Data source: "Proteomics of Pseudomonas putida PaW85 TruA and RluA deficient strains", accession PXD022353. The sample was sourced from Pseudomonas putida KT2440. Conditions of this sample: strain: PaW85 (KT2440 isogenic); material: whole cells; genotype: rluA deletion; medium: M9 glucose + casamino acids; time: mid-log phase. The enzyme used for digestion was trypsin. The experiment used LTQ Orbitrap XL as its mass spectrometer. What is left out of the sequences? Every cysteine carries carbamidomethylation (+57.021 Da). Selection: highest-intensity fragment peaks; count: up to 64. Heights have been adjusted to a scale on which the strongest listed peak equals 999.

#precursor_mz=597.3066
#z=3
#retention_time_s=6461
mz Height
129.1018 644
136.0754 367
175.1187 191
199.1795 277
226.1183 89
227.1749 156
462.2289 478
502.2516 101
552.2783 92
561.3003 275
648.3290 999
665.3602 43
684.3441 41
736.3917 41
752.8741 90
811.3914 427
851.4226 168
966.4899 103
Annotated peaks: 648.3290 = y6, 462.2289 = y4, 811.3914 = y7, 136.0754 = imm(Y), 561.3003 = y5, 175.1187 = y1, 851.4226 = b8, 502.2516 = y13^3, 552.2783 = b5, 752.8741 = y13^2, 665.3602 = b6, 736.3917 = b7, 684.3441 = y12^2
Shortlist:
#1 ATLHELADKYSVSAER | 99%
Mods: none
Elemental formula: C77H124N22O27
Monoisotopic mass: 1788.9006 Da
Precursor mass error: -1.5 ppm
Intensity explained: 72%
Bonds covered: 11 of 15
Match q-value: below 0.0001
Taxon: Pseudomonas putida
Measured neutral mass: 1788.898 Da